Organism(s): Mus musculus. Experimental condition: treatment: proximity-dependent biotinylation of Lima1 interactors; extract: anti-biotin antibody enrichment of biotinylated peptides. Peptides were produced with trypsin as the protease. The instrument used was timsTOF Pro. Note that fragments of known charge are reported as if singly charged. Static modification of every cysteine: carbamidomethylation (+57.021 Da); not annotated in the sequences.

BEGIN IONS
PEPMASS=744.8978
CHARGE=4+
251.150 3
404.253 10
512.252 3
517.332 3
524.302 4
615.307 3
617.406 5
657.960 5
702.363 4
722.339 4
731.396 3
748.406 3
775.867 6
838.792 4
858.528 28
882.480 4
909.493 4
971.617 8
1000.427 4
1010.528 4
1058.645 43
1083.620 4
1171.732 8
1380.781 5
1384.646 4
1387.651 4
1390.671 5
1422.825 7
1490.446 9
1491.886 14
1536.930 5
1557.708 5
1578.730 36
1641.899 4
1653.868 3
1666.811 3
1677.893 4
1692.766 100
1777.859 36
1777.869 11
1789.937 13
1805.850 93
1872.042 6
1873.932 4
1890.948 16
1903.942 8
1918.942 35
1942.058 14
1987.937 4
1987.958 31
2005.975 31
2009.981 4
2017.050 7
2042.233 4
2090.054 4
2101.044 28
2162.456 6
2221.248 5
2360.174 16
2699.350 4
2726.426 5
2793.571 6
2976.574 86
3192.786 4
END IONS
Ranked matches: {"HINDLYEDLRDGHNLISLLEVLSGIK": "very likely, 90%"}
Molecular formula: C132H214N36O42
Theoretical neutral mass: 2975.5716 Da
Mass error: -3.2 ppm
Matched intensity: 73%
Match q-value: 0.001
Protein: Microtubule-actin cross-linking factor 1, isoforms 1/2/3/4 (Macf1, Q9QXZ0)
Protein positions: 98-123
Measured neutral mass: 2975.562 Da
Order taken from the database: H1-I2, N3-Y6, E7-D8, L9-D11, G12-H13, L19-V21, S23-K26
Peak identities: 251.15 [b2], 404.25 [y4], 517.33 [y5], 858.53 [y8], 909.49 [y24^3], 971.62 [y9], 1000.43 [b8], 1058.65 [y10], 1171.73 [y11], 1384.65 [b11], 1578.73 [b13], 1692.77 [b14], 1777.86 [a15], 1805.85 [b15], 1890.95 [a16], 1918.94 [b16], 1987.96 [b17-18], 2005.98 [b17], 2101.04 [b18-18], 2221.25 [y20], 2699.35 [b24-18], 2726.43 [y24], 2976.57 [precursor]